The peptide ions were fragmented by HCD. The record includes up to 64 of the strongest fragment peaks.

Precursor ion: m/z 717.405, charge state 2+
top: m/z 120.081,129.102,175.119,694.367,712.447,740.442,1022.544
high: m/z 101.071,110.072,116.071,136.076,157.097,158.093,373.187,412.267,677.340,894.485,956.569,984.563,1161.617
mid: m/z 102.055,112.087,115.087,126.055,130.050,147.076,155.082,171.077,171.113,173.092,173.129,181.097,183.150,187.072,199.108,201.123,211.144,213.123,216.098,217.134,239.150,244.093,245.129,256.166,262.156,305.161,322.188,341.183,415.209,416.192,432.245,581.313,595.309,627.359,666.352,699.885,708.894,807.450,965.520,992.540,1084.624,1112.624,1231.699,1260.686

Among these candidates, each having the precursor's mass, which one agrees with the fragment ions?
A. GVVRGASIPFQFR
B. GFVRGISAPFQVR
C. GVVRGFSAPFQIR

Chosen: A (GVVRGASIPFQFR). b and y ions matched to peaks: 14 for A, 1 for B and 6 for C.

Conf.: secure, 99%
Peak annotations:
y1 +R: 175.119
y2 +F: 322.188
y5 +PFQ: 694.367
y6 +I: 807.450
y7 +S: 894.485
y8 +A: 965.520
y9 +G: 1022.544
b2 +GV: 157.097
b3 +V: 256.166
b4 +R: 412.267
b7 +GAS: 627.359
b8 +I: 740.442
b10 +PF: 984.563
b11 +Q: 1112.624
y1-NH3: 158.093
y2-NH3: 305.161
y5-NH3: 677.340
y10-NH3: 1161.617
y10-NH3(2+): 581.313
y11-NH3: 1260.686
b6-NH3(2+): 262.156
a2: 129.102
a8: 712.447
a10: 956.569
a11: 1084.624
precursor-NH3(2+): 708.894
int SI-CO: 173.129
int IP-CO: 183.150
int SI: 201.123
int IP: 211.144
int GAS: 216.098
int PF-CO: 217.134
int PF: 245.129
int PFQ: 373.187
immonium Q: 101.071
immonium R-NH3: 112.087
immonium F: 120.081